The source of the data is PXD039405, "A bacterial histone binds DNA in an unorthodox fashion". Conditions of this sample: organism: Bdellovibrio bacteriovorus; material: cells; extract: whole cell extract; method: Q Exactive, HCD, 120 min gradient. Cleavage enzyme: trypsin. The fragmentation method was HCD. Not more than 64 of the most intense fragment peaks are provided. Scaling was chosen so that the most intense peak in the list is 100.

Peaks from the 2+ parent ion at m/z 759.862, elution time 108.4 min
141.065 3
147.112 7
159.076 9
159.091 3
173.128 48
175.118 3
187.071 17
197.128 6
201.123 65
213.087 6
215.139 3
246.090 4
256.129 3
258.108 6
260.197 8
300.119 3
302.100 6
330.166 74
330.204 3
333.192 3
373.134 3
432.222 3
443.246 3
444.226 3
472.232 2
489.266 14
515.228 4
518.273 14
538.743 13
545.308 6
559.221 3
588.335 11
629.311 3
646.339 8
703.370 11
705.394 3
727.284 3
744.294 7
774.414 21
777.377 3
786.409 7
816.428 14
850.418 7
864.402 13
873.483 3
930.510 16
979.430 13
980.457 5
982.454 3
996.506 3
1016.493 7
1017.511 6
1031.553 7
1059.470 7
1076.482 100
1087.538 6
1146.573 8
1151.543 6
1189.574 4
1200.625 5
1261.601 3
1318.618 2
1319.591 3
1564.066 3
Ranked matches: {"SLEIPDSMQGQWK": "very likely"}
Modified residues: none
Monoisotopic mass: 1517.7184 Da
Explained intensity: 59%
Bond coverage: 10 of 12
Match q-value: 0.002
Neutral mass: 1517.709 Da
Order taken from the database: S1-L2, G10-Q11
Peaks accounted for: 147.112 [y1], 159.091 [imm W], 173.128 [a2], 201.123 [b2], 213.087 [internal PD], 300.119 [internal PDS], 330.166 [b3], 333.192 [y2], 443.246 [b4], 444.226 [y3-17], 518.273 [y4], 538.743 [y9^2], 559.221 [internal PDSMQ], 629.311 [y5-17], 646.339 [y5], 777.377 [y6], 864.402 [y7], 979.430 [y8], 1059.470 [y9-17], 1076.482 [y9], 1189.574 [y10], 1318.618 [y11]